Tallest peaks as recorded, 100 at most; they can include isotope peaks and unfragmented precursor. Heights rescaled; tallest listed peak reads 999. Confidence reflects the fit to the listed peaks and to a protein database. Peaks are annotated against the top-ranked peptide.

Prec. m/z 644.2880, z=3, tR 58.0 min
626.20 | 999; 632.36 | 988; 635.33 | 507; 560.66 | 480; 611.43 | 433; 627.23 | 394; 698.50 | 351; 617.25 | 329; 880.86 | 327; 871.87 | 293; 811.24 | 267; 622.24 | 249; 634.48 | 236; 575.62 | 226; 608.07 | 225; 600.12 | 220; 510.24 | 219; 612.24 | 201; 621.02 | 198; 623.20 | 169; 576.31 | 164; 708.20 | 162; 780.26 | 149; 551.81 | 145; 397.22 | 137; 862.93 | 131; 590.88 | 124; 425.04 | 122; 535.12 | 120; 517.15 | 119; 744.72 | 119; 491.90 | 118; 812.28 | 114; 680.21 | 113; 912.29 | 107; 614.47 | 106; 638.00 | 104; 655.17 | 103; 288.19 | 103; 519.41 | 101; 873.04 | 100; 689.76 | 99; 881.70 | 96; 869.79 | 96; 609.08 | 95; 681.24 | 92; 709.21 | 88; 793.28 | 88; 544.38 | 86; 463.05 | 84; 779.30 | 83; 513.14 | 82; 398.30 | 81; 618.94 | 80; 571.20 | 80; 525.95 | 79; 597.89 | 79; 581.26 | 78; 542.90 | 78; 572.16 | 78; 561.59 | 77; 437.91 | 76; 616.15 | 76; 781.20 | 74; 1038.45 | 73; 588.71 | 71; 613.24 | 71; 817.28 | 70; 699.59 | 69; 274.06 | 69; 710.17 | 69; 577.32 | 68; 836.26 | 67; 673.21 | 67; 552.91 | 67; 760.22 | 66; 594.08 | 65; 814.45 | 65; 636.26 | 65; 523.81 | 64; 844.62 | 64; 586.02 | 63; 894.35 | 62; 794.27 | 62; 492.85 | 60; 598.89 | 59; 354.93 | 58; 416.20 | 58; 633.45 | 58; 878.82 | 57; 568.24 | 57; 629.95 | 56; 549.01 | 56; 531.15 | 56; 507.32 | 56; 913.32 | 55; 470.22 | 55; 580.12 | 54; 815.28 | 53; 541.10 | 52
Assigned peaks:
425.04 y3
673.21 y5
760.22 y6
817.28 y7
510.24 y9++
560.66 y10++
617.25 y11++
780.26 y13++
880.86 y15++
535.12 b5
811.24 b7
912.29 b8
517.15 b5-H2O
621.02 b12-H2O++
680.21 b6-H2O or b13++
698.50 b6 or y12++
812.28 b7 13C
913.32 b8 13C
Best candidate: GINSYYLTSDGSTM[Oxidation]SYR, 0.99
Modifications: oxidation on M14
Molecular formula: C82H123N21O31S
Precursor mass error: +0.4 ppm
Share of listed intensity explained: 23%
Backbone bonds with an ion: 10 of 16
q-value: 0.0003
Source protein: NADH-quinone oxidoreductase subunit C/D (nuoC, Q8XCW9)
Protein positions: 542-558
Taxon: Escherichia coli
Observed mass: 1929.842 Da

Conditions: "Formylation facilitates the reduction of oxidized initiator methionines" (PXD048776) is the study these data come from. Species of origin: Escherichia coli. Conditions of this sample: method: C18 nanoLC, Orbitrap Fusion Lumos, positive mode, DDA CID. Enzyme used for proteolysis: trypsin. Tandem mass spectra were obtained by CID. Fragment m/z values are accurate only to about 0.5.